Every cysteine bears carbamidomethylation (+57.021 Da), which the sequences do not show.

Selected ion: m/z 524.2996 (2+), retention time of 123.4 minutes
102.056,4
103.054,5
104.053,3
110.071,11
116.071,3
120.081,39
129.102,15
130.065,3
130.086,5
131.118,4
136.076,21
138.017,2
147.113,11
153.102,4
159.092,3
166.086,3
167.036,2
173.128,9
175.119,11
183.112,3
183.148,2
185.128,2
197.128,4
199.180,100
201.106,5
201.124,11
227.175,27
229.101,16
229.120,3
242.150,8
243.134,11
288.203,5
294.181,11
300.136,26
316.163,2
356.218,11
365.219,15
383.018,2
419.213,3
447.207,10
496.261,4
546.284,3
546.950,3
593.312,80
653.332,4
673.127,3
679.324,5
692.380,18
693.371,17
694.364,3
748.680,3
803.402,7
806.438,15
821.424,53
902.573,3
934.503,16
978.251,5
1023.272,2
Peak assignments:
147.11	y1
294.18	y2
365.22	y3
496.26	y4
593.31	y5
692.38	y6
821.42	y7
934.50	y8
227.18	b2
356.22	b3
129.10	y1-H2O
130.09	y1-NH3
199.18	a2
197.13	int(VP)
201.11	int(PM-CO)
201.12	int(EV-CO)
229.10	int(PM)
229.12	int(EV)
243.13	int(IE)
300.14	int(PMA)
447.21	int(PMAF)
102.06	imm(E)
104.05	imm(M)
120.08	imm(F)
Interpretation: IIEVPMAFK
P(correct): 0.99
Mods: none
Chemical formula: C50H82N10O12S
Theoretical neutral mass: 1046.5834 Da
Precursor error: +1.2 ppm
Share of listed intensity explained: 73%
Backbone bonds with an ion: 8 of 8
Residues the ladder does not order: none

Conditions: The sample was taken from Homo sapiens. How were the ions fragmented? By HCD.